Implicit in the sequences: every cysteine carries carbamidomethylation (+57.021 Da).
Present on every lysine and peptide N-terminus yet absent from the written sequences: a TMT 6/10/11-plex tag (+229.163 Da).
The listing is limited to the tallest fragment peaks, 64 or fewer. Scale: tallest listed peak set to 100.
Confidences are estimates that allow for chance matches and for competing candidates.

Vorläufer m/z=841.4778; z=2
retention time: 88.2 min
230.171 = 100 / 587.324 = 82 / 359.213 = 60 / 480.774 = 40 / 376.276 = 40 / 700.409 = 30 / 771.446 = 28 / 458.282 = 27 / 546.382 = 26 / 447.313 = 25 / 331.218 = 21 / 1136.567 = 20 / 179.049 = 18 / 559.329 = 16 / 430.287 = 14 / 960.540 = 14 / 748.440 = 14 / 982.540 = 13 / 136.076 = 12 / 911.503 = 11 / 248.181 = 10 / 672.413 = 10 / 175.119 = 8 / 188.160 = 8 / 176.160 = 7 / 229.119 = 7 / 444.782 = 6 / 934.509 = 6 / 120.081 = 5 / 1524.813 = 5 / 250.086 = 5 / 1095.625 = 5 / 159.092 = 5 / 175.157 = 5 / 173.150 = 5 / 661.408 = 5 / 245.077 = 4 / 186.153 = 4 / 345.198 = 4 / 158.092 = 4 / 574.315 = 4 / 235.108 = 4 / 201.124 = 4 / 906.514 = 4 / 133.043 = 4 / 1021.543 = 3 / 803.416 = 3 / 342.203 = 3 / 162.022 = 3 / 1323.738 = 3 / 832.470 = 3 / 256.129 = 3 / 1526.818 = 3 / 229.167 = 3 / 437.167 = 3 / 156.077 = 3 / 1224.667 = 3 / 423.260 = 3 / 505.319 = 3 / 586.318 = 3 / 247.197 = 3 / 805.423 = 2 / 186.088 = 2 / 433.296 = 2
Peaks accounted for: 230.171 [intact tag], 587.324 [b3], 359.213 [b1], 376.276 [y1], 700.409 [b4], 771.446 [b5], 458.282 [b2], 546.382 [y3], 447.313 [y2], 331.218 [a1], 1136.567 [b8], 559.329 [a3], 430.287 [a2], 748.440 [y5], 982.540 [y7], 136.076 [imm. Y], 911.503 [y6], 672.413 [a4], 229.119 [int VE], 934.509 [b6], 1095.625 [y8], 661.408 [y4], 235.108 [int AY], 201.124 [int VE-28], 906.514 [a6], 1021.543 [b7], 342.203 [int VEI], 1323.738 [y10], 832.470 [parent-18^2], 437.167 [int AYSD], 1224.667 [y9]
Best match: EVEIAYSDVAK (prob. 0.99)
PTMs: only the fixed ones; Molecular formula: C70[13C]8H126N14[15N]2O24; Calculated mass: 1680.9340 Da; Mass error: +4.2 ppm; Cleavages seen: 10 of 10; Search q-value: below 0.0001; From protein: Chloride intracellular channel protein 4 (Clic4, Q9QYB1); Protein positions: 239-249; Precursor neutral mass: 1680.941 Da; Stretches of unproven order: none

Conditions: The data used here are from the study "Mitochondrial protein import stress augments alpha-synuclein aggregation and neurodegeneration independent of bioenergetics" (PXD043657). Sample source (organism): Mus musculus. Recorded for this sample: material: spinal cord, Triton X-100 insoluble fraction; extract: 0.5% Triton X-100 insoluble fraction. Digested with trypsin. Instrument used: Orbitrap Fusion Lumos.